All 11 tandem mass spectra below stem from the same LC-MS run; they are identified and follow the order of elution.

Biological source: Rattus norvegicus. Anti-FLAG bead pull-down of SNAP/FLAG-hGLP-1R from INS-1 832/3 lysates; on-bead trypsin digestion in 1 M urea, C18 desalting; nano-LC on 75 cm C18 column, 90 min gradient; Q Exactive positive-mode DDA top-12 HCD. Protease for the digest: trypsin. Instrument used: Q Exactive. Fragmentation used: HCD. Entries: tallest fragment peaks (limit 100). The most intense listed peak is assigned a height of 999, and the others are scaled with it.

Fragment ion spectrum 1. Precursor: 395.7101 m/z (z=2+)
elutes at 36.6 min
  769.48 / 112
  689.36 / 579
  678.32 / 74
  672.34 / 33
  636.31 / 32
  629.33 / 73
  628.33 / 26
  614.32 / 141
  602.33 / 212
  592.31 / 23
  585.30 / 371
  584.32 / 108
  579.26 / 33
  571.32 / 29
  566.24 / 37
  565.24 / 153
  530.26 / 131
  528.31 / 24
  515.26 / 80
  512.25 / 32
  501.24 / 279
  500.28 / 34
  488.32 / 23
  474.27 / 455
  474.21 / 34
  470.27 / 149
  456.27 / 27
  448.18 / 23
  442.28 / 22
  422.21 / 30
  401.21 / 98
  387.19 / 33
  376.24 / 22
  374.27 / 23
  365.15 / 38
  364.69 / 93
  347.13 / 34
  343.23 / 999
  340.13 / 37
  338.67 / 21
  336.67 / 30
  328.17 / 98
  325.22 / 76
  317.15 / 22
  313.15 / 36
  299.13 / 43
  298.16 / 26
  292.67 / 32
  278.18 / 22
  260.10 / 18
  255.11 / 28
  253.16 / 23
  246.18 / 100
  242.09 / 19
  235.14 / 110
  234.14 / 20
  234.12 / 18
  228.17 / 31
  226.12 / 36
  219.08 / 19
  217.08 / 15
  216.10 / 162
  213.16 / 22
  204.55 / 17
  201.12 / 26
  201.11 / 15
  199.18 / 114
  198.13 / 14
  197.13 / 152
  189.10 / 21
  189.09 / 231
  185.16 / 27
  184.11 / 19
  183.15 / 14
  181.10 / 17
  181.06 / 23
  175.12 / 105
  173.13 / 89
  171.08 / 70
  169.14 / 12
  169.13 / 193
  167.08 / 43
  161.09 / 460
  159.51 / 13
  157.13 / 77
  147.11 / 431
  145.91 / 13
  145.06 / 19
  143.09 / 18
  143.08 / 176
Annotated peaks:
y1 147.11
y2 246.18
y3 343.23
y4 474.27
y5 602.33
y6 689.36
b2 189.09
b3 317.15
b4 448.18
y2-H2O 228.17
y3-H2O 325.22
y5-NH3 585.30
y6-NH3 672.34
y6-NH3^2 336.67
b2-H2O 171.08
b3-H2O 299.13
a2 161.09
precursor-NH3^2 387.19
internal PV-CO 169.13
internal PV 197.13
internal SQ 216.10
internal QM 260.10
internal MPV 328.17
Assignment: TSQMPVK (prob. 0.99)
Explained intensity: 59% | Protein match: BTB/POZ domain-containing protein KCTD5 (Kctd5, B5DEL1) | Location: 149-155 | Species: Rattus norvegicus | Order not shown by the fragments: none

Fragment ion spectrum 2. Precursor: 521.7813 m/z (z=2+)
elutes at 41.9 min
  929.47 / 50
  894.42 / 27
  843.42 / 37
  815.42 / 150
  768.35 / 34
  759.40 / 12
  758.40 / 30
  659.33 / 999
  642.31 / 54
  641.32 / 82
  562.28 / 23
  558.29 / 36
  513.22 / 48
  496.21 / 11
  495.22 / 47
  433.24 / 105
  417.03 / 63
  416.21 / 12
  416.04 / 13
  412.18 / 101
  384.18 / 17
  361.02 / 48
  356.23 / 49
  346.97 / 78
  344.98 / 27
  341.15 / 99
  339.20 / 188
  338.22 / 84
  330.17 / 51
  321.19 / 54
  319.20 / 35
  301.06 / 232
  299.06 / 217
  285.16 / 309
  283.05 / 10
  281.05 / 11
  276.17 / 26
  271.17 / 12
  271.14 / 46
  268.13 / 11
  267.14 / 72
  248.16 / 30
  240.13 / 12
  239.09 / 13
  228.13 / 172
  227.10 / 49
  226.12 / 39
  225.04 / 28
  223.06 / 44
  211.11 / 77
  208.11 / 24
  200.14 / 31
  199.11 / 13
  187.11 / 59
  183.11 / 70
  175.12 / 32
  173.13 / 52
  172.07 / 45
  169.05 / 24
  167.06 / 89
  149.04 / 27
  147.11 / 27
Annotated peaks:
y1 147.11
y2 248.16
y3 319.20
y4 433.24
y5 562.28
y6 659.33
y6^2 330.17
y7 758.40
y8 815.42
y9 929.47
b2 228.13
b3 285.16
y4-NH3 416.21
y6-H2O 641.32
y6-NH3 642.31
b2-NH3 211.11
b3-H2O 267.14
b3-NH3 268.13
a2 200.14
internal NG 172.07
internal PE-CO 199.11
internal PE 227.10
internal NGV 271.14
internal PEN 341.15
internal PENA 412.18
Assignment: LNGVPENATK (prob. 0.99)
Explained intensity: 59% | Protein match: RNA binding motif protein 6 (Rbm6, A0A8I6A326) | Location: 461-470 | Species: Rattus norvegicus | Order not shown by the fragments: none

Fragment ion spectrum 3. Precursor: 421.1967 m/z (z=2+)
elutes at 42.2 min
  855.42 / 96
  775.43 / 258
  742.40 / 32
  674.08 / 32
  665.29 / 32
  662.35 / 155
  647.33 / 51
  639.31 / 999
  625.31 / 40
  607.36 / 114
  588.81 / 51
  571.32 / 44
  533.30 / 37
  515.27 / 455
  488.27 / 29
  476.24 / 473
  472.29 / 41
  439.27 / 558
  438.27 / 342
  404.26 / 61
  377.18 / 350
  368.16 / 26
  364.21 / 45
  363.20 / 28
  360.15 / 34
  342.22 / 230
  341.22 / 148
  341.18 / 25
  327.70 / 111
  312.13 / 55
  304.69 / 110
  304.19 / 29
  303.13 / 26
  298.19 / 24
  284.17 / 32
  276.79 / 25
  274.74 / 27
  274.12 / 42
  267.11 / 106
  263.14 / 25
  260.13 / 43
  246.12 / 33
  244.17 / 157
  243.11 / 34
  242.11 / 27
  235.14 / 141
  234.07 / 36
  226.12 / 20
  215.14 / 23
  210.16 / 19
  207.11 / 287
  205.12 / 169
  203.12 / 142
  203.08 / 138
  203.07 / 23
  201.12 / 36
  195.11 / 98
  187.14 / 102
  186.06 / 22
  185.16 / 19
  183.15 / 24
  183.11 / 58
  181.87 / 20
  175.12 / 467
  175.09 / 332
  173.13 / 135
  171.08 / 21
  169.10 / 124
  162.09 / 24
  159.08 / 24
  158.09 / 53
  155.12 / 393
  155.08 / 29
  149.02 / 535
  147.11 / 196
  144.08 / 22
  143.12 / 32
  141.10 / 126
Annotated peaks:
y1 175.12
y3 377.18
y4 476.24
y5 639.31
b2 203.08
y1-NH3 158.09
y3-NH3 360.15
a2 175.09
Assignment: AMYVSDR (prob. 0.90)
Explained intensity: 30% | Protein match: 10-formyltetrahydrofolate dehydrogenase (Aldh1l2, A0A8I5ZRH3) | Location: 867-873 | Species: Rattus norvegicus | Order not shown by the fragments: A1-M2, S5-D6

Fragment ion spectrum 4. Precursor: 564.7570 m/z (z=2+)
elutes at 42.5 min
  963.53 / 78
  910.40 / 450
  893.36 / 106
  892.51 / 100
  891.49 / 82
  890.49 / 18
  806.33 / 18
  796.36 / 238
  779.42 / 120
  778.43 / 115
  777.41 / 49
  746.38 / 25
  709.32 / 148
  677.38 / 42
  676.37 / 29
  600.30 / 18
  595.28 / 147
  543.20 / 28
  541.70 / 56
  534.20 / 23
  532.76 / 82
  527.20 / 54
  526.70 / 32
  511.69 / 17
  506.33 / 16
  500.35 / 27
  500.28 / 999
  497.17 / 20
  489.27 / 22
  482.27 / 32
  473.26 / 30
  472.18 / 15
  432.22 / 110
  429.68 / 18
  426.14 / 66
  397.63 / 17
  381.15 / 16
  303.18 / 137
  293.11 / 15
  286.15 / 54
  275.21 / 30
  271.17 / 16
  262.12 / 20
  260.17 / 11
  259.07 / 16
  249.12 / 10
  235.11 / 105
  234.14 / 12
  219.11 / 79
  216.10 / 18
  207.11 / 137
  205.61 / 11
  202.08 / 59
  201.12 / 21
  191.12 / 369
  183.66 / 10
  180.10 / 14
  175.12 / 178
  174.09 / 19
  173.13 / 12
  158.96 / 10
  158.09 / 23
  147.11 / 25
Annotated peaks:
y1 175.12
y2 303.18
y3 432.22
y4 595.28
y5 709.32
y6 796.36
y7 910.40
b2 219.11
y1-NH3 158.09
y2-NH3 286.15
a2 191.12
internal NS-CO 174.09
internal NS 202.08
internal FN 262.12
internal YE 293.11
Assignment: AFNSNYEQR (prob. 0.99)
Explained intensity: 42% | Protein match: Brefeldin A-inhibited guanine nucleotide-exchange protein 2 (Arfgef2, Q7TSU1) | Location: 1634-1642 | Species: Rattus norvegicus | Order not shown by the fragments: A1-F2

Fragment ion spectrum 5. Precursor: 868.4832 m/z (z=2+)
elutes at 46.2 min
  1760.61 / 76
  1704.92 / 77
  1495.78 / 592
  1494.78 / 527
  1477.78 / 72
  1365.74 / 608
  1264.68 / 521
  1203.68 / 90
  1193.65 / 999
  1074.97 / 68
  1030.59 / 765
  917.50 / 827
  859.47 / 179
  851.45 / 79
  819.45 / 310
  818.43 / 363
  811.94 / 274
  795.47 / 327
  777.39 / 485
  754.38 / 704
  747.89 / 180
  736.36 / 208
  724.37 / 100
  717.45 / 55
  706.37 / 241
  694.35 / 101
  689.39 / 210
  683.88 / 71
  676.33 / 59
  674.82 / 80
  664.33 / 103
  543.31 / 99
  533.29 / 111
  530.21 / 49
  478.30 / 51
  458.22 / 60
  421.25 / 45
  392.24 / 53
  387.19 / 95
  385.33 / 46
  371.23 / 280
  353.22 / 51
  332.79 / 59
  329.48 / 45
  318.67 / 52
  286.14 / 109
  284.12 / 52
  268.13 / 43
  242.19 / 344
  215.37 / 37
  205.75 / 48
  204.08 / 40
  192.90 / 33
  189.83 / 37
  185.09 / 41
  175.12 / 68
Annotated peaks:
y5 533.29
y6 689.39
y7 818.43
y8 917.50
y9 1030.59
y10 1193.65
y11 1264.68
y12 1365.74
y13 1494.78
y13^2 747.89
y14^2 811.94
b2 242.19
b3 371.23
b5 543.31
b6 706.37
b7 819.45
b10 1203.68
b3-H2O 353.22
precursor-H2O^2 859.47
internal PS 185.09
internal PST-H2O 268.13
internal PST 286.14
internal PSTT 387.19
y13 13C 1495.78
Assignment: LKETAYIVERPSTTK (prob. 0.99)
Explained intensity: 70% | Order not shown by the fragments: P11-K15

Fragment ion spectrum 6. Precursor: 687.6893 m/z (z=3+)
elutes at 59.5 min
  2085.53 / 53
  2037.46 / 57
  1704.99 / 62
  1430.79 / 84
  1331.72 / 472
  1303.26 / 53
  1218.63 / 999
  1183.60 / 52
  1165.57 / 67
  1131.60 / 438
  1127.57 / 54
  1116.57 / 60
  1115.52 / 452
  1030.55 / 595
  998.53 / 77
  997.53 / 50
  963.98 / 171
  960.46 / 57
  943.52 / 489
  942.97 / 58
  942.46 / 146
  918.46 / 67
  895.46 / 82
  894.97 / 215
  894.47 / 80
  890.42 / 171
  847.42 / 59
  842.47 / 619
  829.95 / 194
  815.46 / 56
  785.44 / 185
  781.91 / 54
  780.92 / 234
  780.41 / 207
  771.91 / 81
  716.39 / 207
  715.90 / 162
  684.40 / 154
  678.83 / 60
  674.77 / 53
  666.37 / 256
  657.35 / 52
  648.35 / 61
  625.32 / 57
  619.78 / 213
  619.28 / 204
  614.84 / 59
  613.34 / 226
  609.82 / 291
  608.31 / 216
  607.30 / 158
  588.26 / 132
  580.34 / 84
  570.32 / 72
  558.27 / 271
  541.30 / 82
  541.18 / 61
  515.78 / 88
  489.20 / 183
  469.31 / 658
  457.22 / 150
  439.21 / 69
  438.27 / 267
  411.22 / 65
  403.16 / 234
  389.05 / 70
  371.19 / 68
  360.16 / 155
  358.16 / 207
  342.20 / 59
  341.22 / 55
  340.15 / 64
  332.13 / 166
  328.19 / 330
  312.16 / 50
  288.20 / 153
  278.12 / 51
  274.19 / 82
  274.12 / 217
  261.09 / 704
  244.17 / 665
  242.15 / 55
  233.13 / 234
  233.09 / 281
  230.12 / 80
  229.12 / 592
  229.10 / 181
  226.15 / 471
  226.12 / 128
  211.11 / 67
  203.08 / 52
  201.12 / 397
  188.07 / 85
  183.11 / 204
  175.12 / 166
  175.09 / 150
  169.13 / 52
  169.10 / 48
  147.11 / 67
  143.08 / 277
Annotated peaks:
y1 147.11
y2 244.17
y4 469.31
y6 684.40
y7 785.44
y8 842.47
y9 943.52
y10 1030.55
y10^2 515.78
y11 1131.60
y12 1218.63
y12^2 609.82
y13 1331.72
y13^2 666.37
y14 1430.79
y14^2 715.90
y15^2 780.41
y16^2 829.95
y17^2 894.47
b2 143.08
b3 274.12
b4 403.16
y2-H2O 226.15
y5-NH3 580.34
y13-H2O^2 657.35
y15-NH3^2 771.91
internal AM-CO 175.09
internal LS-H2O 183.11
internal LS 201.12
internal AM 203.08
internal EV-H2O 211.11
internal QP 226.12
internal EV 229.12
internal ME-CO 233.09
internal ME 261.09
internal VEV 328.19
internal AME 332.13
internal EVE-H2O 340.15
internal EVL 342.20
internal EVE 358.16
internal MEV 360.16
internal MEVE 489.20
y14^2 13C 716.39
y15^2 13C 780.92
Assignment: AAMEVEVLSTSTGTSQPKPK (prob. 0.99)
Explained intensity: 67% | Protein match: RCG48016, isoform CRA_c (C1h11orf98, A6HZX0) | Location: 84-103 | Species: Rattus norvegicus | Order not shown by the fragments: S15-Q16, P17-K18

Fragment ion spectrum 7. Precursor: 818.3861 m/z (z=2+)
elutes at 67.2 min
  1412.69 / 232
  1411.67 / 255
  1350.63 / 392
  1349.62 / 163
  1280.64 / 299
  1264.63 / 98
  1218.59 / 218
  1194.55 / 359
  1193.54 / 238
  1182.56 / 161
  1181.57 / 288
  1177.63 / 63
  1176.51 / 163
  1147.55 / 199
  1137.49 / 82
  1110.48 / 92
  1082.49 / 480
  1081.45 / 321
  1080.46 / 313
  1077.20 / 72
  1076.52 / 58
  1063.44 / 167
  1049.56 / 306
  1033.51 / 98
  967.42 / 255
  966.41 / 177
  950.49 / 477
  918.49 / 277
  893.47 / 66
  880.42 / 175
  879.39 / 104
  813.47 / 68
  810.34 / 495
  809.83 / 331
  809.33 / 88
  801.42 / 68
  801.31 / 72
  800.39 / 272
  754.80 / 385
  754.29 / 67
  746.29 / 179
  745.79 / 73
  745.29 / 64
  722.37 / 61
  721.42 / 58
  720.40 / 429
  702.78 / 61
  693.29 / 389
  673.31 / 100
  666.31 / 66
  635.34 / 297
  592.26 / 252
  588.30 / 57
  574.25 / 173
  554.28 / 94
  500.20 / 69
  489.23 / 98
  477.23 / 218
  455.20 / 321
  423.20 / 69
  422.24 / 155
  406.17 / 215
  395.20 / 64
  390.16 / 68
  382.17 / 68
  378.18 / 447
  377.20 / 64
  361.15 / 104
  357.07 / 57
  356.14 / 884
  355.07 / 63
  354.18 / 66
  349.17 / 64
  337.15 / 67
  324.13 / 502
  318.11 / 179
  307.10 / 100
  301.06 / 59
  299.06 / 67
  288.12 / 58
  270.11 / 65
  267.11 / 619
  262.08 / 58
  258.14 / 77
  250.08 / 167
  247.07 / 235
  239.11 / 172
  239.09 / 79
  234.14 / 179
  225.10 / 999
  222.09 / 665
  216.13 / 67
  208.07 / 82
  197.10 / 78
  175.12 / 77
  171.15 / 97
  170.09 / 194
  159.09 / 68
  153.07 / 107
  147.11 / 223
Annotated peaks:
y1 147.11
y3 422.24
y5 666.31
y9 1082.49
y10 1181.57
y11 1280.64
y12 1411.67
b2 225.10
b3 356.14
b4 455.20
b5 554.28
y2-NH3 258.14
y8-H2O^2 489.23
a2 197.10
Assignment: SHMVVSDTLEDFQK (prob. 0.99)
Explained intensity: 22% | Order not shown by the fragments: S1-H2, S6-L9, E10-D11, F12-Q13
Probable co-eluting peptide: MDATANDVPSPYEVK/2 at m/z 818.88, with b2 247.07, b3 318.11, y5 635.34, y6 722.37, y8 918.49, y10 1147.55, y11 1218.59

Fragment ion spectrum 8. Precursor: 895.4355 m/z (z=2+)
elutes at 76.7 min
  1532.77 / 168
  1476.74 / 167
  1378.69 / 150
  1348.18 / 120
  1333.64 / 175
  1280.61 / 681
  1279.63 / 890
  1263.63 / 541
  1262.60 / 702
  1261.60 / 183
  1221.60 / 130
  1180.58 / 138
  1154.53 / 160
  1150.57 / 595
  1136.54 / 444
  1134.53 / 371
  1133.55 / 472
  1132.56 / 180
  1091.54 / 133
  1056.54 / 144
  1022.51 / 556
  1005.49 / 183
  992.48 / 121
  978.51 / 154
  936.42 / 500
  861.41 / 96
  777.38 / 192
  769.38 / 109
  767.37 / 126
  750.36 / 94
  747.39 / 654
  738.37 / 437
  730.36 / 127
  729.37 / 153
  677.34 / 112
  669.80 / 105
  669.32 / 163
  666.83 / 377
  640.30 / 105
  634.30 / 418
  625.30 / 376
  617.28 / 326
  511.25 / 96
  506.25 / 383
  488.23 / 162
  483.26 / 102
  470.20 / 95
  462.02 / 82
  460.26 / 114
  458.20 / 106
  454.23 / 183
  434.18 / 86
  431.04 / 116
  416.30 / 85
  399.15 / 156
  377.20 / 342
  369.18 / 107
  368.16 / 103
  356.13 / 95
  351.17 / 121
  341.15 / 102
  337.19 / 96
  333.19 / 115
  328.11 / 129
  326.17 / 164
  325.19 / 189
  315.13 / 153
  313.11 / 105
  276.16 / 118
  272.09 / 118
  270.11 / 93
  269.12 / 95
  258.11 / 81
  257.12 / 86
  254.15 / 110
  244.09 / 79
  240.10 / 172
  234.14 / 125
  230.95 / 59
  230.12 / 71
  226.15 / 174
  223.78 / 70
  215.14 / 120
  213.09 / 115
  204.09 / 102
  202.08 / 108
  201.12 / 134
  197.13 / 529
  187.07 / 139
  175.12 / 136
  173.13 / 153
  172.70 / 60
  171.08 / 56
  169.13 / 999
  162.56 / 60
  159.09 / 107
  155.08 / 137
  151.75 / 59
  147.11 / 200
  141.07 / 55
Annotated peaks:
y1 147.11
y2 276.16
y3 377.20
y4 506.25
y5 634.30
y6 747.39
y8 1022.51
y9 1150.57
y10 1279.63
y11 1378.69
y12^2 738.37
y13 1532.77
b2 187.07
b3 258.11
b4 315.13
b6 511.25
b7 640.30
y4-H2O 488.23
y5-NH3 617.28
y6-H2O 729.37
y6-NH3 730.36
y8-NH3 1005.49
y9-H2O 1132.56
y9-NH3 1133.55
y10-H2O 1261.60
y10-NH3 1262.60
b3-H2O 240.10
a3 230.12
a6 483.26
internal GP 155.08
internal PV-CO 169.13
internal PV 197.13
internal DAG 244.09
internal GPV 254.15
internal QQ 257.12
internal AGPV 325.19
internal PVE 326.17
internal DAGP 341.15
internal PVEQ 454.23
Assignment: ADAGPVEQQFLQETEK (prob. 0.99)
Explained intensity: 54% | Protein match: RCG41048, isoform CRA_a (Akap9, A6K272) | Location: 1937-1952 | Species: Rattus norvegicus | Order not shown by the fragments: A1-D2, Q9-F10

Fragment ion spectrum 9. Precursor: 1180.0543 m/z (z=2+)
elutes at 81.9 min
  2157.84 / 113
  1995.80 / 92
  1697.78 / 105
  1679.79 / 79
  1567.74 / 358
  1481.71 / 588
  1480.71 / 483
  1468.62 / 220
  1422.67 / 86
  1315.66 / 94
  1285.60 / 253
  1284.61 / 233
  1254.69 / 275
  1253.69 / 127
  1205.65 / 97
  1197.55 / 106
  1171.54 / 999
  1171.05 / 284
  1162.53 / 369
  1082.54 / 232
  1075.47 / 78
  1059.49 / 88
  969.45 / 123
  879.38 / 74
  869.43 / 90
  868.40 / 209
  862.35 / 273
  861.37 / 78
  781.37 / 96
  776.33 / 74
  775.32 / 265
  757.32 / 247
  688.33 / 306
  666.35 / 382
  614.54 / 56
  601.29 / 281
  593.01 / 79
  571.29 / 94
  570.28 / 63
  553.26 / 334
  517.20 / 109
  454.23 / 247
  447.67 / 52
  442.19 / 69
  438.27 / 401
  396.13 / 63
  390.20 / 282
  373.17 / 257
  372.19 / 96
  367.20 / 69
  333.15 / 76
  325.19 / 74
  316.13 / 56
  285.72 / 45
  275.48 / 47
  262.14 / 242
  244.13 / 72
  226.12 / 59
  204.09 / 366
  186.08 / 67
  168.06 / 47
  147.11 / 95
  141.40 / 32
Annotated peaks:
y1 147.11
y2 262.14
y3 390.20
y4 553.26
y5 666.35
y6 781.37
y7 868.40
y8 969.45
y9 1082.54
y10 1197.55
y11 1284.61
y13 1480.71
y14 1567.74
b3 333.15
b8 879.38
b11 1162.53
y2-H2O 244.13
y3-H2O 372.19
y3-NH3 373.17
b3-NH3 316.13
b5-H2O 517.20
b7-NH3 775.32
b8-H2O 861.37
b8-NH3 862.35
precursor-H2O^2 1171.05
precursor-NH3^2 1171.54
y13 13C 1481.71
Assignment: QGFSDKESPVSDLTSDLYQDK (prob. 0.99)
Explained intensity: 59% | Protein match: Microtubule-associated protein 1B (Map1b, P15205) | Location: 1429-1449 | Species: Rattus norvegicus | Order not shown by the fragments: Q1-F3, S4-E7, P9-V10

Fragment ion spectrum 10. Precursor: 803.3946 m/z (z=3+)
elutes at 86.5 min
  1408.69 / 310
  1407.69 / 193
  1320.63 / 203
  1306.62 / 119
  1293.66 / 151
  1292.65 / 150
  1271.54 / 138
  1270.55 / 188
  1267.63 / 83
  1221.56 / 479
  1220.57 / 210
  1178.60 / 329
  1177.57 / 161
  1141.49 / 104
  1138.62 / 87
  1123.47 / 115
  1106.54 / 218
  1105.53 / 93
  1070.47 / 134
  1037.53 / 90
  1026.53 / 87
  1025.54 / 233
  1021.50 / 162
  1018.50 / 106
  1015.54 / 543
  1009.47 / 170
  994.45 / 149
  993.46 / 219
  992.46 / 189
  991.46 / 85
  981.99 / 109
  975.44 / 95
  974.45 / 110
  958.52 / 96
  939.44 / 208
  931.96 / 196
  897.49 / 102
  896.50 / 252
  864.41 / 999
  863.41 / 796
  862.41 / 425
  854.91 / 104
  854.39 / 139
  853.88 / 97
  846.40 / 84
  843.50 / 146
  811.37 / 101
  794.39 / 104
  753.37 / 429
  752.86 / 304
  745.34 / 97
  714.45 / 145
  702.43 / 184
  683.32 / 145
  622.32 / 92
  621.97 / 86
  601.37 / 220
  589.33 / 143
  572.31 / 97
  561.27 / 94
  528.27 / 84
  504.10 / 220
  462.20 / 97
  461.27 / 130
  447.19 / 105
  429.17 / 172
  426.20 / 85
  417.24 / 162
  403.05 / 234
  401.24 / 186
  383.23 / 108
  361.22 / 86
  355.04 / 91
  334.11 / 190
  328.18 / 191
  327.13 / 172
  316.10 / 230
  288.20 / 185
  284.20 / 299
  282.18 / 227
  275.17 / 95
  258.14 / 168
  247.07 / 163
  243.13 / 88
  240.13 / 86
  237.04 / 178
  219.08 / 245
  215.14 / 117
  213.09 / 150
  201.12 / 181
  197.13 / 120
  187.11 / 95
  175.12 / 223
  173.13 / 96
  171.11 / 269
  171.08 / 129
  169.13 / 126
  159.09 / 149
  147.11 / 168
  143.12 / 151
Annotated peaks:
y1 147.11
y2 275.17
y4 461.27
y5 589.33
y9 1025.54
y10 1138.62
y16^2 931.96
b2 247.07
b3 334.11
b4 447.19
b6 683.32
b7 811.37
b8 939.44
b9 1070.47
b11 1270.55
b15^2 853.88
b17^2 974.45
y2-NH3 258.14
y5-NH3 572.31
b3-H2O 316.10
b4-H2O 429.17
a2 219.08
b15^2 13C 854.39
Assignment: DMSLVHQQMAELEGHLQSVQK (prob. 0.99)
Explained intensity: 20% | Protein match: Golgin A3 (Golga3, D3ZLD5) | Location: 903-923 | Species: Rattus norvegicus | Order not shown by the fragments: D1-M2, A10-E11, E13-H15, S18-V19

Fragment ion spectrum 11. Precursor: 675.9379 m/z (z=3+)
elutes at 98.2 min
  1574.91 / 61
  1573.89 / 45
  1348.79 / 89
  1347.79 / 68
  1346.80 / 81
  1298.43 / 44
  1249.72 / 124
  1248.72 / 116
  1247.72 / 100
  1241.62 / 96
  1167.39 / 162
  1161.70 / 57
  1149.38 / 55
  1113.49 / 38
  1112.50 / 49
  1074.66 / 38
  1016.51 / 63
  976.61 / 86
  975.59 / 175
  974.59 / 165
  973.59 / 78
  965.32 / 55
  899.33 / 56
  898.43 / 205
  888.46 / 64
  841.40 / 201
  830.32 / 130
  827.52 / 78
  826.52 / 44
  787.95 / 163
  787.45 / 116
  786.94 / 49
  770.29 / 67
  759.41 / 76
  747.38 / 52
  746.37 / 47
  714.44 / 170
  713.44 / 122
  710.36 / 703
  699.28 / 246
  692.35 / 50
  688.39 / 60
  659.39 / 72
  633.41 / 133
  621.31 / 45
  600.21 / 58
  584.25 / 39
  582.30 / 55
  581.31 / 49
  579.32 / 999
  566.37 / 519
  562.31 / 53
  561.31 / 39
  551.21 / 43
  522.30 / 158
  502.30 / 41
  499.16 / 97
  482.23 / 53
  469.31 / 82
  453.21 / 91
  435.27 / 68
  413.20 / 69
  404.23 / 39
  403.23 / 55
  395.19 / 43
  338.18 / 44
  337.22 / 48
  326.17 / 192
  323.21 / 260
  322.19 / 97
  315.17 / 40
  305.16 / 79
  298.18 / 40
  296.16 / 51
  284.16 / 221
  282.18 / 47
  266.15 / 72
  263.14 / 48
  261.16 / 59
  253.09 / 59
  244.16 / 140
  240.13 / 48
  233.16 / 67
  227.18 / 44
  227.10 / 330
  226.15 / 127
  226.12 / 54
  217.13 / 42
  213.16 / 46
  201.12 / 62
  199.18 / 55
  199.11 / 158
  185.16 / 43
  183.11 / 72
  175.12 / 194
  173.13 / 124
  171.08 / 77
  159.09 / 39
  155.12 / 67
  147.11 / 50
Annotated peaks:
y1 175.12
y2 322.19
y3 435.27
y4 522.30
y5 579.32
y6 710.36
y7 841.40
y8 898.43
b2 201.12
b3 338.18
b4 453.21
b8 965.32
y2-NH3 305.16
y5-H2O 561.31
y6-H2O 692.35
b2-H2O 183.11
b10-H2O 1167.39
b11-H2O 1298.43
a2 173.13
Assignment: VTHDM[Oxidation]DM[Oxidation]CYGMMGSLFR (prob. 0.99)
Explained intensity: 32% | Protein match: Cytosolic purine 5'-nucleotidase (Nt5c2, D3ZMY7) | Location: 426-442 | Species: Rattus norvegicus | Order not shown by the fragments: V1-T2, M5-C8